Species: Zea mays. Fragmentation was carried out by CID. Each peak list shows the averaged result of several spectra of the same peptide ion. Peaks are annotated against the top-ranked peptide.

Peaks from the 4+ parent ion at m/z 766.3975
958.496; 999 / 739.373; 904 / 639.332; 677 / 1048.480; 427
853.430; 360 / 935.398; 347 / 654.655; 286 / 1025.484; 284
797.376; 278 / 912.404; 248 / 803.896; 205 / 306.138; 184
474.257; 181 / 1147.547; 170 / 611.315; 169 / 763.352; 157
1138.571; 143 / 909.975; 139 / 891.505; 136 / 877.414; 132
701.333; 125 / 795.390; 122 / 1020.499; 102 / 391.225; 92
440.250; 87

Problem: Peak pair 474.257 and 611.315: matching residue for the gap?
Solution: They sit 137.058 apart, and that matches histidine (H) (residue mass 137.059).

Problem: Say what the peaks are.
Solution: 474.257 -> y4 | 611.315 -> y5 | 797.376 -> y7 | 912.404 -> y8 | 1025.484 -> y9 | 1138.571 -> y10 | 739.373 -> y13++ | 803.896 -> y14++ | 853.430 -> y15++ | 909.975 -> y16++ | 958.496 -> y17++ | 639.332 -> y17+++ | 306.138 -> b3 | 763.352 -> b7 | 935.398 -> b9 | 1048.480 -> b10 | 1147.547 -> b11 | 795.390 -> y14-NH3++ | 1020.499 -> a10

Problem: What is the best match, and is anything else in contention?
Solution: {"YAAISQEN(deam)GLVPIVEPEILLDGEHGIER": "95%"}

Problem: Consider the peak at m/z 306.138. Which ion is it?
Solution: Ion: b3. m/z: 306.138. Corresponds to the first 3 residues (YAA), charge 1+.

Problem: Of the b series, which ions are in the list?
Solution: b3, b7, b9, b10 and b11.

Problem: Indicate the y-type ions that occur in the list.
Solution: y4, y5, y7, y8, y9, y10, y13, y14, y15, y16 and y17.

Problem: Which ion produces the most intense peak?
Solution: m/z 958.496 represents y17++, namely the last 17 residues (PIVEPEILLDGEHGIER), charge 2+.